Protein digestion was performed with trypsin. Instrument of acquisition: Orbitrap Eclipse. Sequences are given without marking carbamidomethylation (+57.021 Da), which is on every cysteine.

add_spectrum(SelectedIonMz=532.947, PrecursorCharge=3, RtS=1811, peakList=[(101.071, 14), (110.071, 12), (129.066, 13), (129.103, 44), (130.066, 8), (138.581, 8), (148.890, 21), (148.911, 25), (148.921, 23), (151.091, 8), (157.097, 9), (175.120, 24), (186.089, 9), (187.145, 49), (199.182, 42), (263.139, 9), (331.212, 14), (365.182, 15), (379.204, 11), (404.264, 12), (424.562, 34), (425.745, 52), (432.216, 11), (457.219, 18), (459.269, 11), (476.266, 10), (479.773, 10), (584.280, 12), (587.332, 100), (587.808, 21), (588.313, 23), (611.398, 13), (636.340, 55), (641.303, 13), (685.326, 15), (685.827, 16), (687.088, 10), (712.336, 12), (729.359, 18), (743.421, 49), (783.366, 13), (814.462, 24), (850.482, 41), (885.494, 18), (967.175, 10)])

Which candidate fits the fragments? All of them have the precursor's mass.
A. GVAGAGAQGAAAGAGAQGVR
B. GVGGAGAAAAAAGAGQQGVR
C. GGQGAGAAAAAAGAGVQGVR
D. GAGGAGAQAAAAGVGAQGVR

Option D. Matching the b and y ions to the spectrum gives 5 for A, 5 for B, 9 for C and 12 for D.

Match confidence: secure
Peak identities: 101.071 [a2]; 129.066 [b2]; 175.120 [y1]; 186.089 [b3]; 331.212 [y3]; 459.269 [y4]; 587.332 [y6]; 641.303 [b9]; 712.336 [b10]; 743.421 [y8]; 783.366 [b11]; 814.462 [y9]; 885.494 [y10]